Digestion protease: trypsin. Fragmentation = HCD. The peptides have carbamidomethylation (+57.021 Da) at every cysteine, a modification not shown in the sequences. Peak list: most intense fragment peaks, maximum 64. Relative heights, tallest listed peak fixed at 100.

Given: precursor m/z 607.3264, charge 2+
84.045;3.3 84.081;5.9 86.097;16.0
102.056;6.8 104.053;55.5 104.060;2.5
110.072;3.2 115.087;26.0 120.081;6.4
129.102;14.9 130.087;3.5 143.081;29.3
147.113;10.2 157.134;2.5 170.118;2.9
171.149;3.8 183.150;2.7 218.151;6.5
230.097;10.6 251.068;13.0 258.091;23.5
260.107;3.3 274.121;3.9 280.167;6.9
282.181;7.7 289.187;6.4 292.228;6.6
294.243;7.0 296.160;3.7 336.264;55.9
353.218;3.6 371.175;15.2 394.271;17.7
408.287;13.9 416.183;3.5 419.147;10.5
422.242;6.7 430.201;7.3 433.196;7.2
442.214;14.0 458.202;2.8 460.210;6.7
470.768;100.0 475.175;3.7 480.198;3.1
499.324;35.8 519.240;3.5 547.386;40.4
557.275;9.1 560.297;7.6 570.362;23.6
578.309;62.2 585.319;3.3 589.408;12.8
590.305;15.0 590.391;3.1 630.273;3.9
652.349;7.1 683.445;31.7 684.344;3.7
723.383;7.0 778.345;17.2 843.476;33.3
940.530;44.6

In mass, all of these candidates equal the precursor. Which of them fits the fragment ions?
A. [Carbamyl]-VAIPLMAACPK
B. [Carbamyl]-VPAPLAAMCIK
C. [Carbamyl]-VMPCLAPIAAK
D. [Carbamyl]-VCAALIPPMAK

C
b and y ion matches: 2 for A, 2 for B, 13 for C and 3 for D.

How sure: 0.99
Interpreted peaks:
m/z 470.77: y9 2+
m/z 104.05: Imm-M
m/z 940.53: y9
m/z 499.32: y5
m/z 843.48: y8
m/z 683.45: y7
m/z 143.08: b1
m/z 115.09: a1
m/z 570.36: y6
m/z 258.09: int PC
m/z 86.10: Imm-L/I
m/z 371.18: b3
m/z 129.10: y1-H2O
m/z 442.21: int PCLA
m/z 230.10: int PC-CO
m/z 147.11: y1
m/z 282.18: int LAP
m/z 652.35: int PCLAPI
m/z 422.24: y8 2+
m/z 218.15: y2
m/z 289.19: y3
m/z 84.08: Imm-K-NH3
m/z 274.12: b2
m/z 353.22: int APIA
m/z 130.09: y1-NH3